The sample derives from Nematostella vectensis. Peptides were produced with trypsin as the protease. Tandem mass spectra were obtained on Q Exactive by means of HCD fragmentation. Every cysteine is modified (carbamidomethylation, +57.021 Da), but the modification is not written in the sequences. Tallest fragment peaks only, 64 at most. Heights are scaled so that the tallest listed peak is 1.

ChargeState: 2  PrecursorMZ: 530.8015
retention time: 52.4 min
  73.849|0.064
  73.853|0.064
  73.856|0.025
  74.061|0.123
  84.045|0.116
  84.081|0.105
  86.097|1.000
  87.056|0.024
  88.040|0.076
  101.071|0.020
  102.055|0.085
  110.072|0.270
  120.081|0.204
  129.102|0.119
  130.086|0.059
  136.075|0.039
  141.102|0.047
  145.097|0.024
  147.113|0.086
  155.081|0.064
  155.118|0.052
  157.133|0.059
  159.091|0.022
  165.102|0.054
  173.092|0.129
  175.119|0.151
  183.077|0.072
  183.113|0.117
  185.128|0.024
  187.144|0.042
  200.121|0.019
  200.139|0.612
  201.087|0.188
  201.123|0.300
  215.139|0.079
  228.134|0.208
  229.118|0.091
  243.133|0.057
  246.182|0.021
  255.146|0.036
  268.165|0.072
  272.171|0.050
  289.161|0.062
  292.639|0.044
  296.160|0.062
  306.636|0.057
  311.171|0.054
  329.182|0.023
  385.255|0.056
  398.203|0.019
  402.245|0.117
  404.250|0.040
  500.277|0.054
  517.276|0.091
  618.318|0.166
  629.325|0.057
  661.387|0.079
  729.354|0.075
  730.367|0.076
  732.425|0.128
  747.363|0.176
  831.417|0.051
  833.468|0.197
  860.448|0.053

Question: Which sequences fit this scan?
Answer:
- NLTAGTVSAVK (confidence 98%)

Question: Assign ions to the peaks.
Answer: y(1) +K at 147.113; y(2) +V at 246.182; y(4) +SA at 404.250; y(7) +GTV at 661.387; y(8) +A at 732.425; y(9) +T at 833.468; b(2) +NL at 228.134; b(3) +T at 329.182; y(1)-H2O at 129.102; y(1)-NH3 at 130.086; b(3)-H2O at 311.171; a(1) at 87.056; a(2) at 200.139; Imm-T at 74.061; Imm-K-NH3 at 84.081; Imm-L/I at 86.097

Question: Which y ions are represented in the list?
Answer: y1, y2, y4, y7, y8 and y9.

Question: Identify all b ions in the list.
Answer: b2 and b3.

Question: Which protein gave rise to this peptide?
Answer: DNA polymerase delta subunit 2 (NEMVEDRAFT_v1g244660, A7SEA6), residues 282 to 292.

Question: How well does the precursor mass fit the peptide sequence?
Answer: The calculated value is m/z 530.8035, and the resulting error is -3.7 ppm.